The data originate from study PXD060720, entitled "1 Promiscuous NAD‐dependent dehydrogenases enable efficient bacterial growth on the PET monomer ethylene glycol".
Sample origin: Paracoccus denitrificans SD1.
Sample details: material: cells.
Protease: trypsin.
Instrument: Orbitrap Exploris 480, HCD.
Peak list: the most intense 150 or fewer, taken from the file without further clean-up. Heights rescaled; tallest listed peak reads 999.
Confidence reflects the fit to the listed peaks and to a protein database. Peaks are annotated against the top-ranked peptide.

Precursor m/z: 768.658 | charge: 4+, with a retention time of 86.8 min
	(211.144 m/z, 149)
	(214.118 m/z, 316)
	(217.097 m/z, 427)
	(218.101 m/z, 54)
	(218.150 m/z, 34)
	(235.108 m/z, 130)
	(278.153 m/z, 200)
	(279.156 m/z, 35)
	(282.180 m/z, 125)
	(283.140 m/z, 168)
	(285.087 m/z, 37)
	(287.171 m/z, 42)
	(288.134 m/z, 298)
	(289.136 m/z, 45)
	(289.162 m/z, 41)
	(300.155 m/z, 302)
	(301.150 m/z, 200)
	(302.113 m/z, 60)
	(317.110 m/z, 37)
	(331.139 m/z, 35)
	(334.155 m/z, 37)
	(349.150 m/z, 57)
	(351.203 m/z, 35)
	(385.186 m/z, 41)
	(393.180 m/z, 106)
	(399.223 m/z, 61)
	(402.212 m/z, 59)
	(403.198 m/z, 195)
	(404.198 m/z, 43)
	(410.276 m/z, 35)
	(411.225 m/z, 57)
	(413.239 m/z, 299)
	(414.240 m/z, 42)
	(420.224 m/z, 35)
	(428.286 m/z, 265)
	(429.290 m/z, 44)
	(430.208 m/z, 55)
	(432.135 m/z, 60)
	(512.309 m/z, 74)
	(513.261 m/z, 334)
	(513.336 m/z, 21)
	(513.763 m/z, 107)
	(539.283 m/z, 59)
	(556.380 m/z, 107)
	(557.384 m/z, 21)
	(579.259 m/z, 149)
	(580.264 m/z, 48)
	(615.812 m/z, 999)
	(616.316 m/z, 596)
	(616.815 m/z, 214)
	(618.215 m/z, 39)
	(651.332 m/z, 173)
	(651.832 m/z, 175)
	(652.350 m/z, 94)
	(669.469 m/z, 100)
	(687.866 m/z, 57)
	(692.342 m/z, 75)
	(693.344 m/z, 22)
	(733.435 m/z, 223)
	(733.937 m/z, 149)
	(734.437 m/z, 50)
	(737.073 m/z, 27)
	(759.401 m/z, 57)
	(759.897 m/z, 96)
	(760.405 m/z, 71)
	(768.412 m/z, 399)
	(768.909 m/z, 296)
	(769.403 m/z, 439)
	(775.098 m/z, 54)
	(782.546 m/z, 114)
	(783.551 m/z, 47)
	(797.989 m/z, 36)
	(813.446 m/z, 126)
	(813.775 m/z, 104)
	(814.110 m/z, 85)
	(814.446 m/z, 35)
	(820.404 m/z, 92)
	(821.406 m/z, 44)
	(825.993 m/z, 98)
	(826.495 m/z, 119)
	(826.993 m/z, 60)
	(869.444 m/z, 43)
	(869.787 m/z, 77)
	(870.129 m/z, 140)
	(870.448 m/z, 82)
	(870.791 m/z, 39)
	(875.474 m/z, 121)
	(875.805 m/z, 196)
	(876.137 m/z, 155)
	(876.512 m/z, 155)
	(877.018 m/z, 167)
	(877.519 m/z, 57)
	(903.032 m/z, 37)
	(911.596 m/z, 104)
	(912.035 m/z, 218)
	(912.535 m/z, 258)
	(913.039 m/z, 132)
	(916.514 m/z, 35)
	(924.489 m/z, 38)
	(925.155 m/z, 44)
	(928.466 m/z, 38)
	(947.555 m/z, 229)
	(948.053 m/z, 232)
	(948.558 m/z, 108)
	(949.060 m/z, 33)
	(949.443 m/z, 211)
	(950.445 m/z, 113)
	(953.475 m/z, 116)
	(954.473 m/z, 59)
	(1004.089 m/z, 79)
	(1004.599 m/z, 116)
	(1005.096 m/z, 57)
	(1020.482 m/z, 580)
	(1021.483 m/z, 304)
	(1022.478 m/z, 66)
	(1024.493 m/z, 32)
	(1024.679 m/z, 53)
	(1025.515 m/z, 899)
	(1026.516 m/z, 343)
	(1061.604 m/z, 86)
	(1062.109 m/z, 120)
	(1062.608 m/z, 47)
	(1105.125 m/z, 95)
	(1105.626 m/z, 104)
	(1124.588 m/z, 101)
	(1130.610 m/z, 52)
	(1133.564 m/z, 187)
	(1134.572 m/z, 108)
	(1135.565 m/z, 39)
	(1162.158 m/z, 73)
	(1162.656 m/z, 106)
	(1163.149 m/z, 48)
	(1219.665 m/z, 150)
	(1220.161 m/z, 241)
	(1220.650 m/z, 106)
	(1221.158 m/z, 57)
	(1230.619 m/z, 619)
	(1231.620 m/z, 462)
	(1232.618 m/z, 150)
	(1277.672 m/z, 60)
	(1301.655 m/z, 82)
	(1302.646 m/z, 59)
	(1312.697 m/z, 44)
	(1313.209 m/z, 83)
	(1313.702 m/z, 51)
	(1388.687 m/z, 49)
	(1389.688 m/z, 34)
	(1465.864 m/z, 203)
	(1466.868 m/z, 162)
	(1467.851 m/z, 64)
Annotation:
y2	218.15
y4	428.29
y5	556.38
y6	669.47
y7	782.55
y8	911.60
y9	1024.68
y14	1465.86
y14++	733.44
y16++	825.99
y17++	876.51
y18++	912.04
y19++	947.56
y20++	1004.09
y21++	1061.60
y22++	1105.13
y22+++	737.07
y23++	1162.16
y23+++	775.10
y24++	1219.67
y24+++	813.45
y25++	1312.70
y25+++	875.47
y26+++	924.49
b2	214.12
b3	301.15
y4-H2O	410.28
y18-H2O++	903.03
b3-H2O	283.14
b4-H2O	430.21
PLA internal	282.18
TGK internal	287.17
DLA internal	300.16
DNS internal	317.11
NSF-H2O internal	331.14
NSF internal	349.15
DNSD internal	432.14
y4 M+1	429.29
y5 M+1	557.38
y14++ M+1	733.94
y14++ M+2	734.44
y7 M+1	783.55
y24+++ M+1	813.78
y24+++ M+2	814.11
y24+++ M+3	814.45
y16++ M+1	826.50
y16++ M+2	826.99
y25+++ M+1	875.81
y25+++ M+2	876.14
y17++ M+1	877.02
y17++ M+2	877.52
y18++ M+1	912.54
y18++ M+2	913.04
y19++ M+1	948.05
y19++ M+2	948.56
y19++ M+3	949.06
y20++ M+1	1004.60
y20++ M+2	1005.10
y21++ M+1	1062.11
y21++ M+2	1062.61
y22++ M+1	1105.63
y23++ M+1	1162.66
y23++ M+2	1163.15
y24++ M+1	1220.16
y25++ M+1	1313.21
y25++ M+2	1313.70
y14 M+1	1466.87
Best hit: VNSFWDNSDLAATGKPSGAELELLKPLAK, 99%
Modifications: none
Chemical formula: C138H219N35O44
Calculated monoisotopic mass: 3070.5975 Da
Matched intensity: 37%
Source protein: Extracellular solute-binding protein, family 5 (Pden_1807, A1B310)
Taxon: Paracoccus denitrificans
Looks chimeric with: FSAPIAEQIWDMK, charge 2, m/z 768.38; its peaks: b2 235.11, y2 278.15, y3 393.18, b4 403.20, y4 579.26, y5 692.34, y6 820.40, y7 949.44, y8 1020.48, y9 1133.56, y10 1230.62, y11 1301.66, y12 1388.69